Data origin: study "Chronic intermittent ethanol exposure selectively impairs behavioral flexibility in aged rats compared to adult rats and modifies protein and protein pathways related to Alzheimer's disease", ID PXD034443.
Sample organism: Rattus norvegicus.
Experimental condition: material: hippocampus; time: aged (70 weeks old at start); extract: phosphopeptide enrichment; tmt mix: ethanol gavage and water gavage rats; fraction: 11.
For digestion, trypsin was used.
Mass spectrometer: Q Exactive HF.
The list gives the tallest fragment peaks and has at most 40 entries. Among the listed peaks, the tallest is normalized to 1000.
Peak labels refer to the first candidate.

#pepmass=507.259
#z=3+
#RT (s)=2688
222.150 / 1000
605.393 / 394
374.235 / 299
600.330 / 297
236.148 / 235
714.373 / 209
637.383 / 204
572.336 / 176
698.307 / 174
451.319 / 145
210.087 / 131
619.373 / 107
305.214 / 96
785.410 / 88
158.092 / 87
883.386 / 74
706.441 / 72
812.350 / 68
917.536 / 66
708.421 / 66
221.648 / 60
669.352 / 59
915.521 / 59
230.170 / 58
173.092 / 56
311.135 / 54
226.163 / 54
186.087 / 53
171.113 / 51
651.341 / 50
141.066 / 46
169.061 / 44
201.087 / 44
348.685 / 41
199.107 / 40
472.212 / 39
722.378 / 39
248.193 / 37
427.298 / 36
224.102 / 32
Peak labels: y1 +K[+304.2071] at 451.319; y1²⁺ at 226.163; y3 +EG at 637.383; y4 +A at 708.421; b1 +[+304.2071]-S[+79.9663] at 472.212; b3 +PE at 698.307; b4 +N at 812.350; b5 +A at 883.386; y3-H2O at 619.373; b3-H3PO4 at 600.330; b4-H3PO4 at 714.373; b5-H3PO4 at 785.410; whole tag at 305.214
Candidates, best first:
1) [+304.2071]-S[+79.9663]PENAEGK[+304.2071] (0.99)
Modified residues: a TMTpro tag on the N-terminus, phosphorylation on S1 and a TMTpro tag on K8 | Elemental formula: C49[13C]14H105N12[15N]4O24P | Monoisotopic mass: 1518.7576 Da | Cleavages seen: 5 of 7 | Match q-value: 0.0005 | Protein match: High mobility group nucleosome-binding domain-containing protein 3 (Hmgn3, Q66H40) | Residues: 6-13 | Neutral mass: 1518.755 Da | Order not shown by the fragments: P2-E3, E6-G7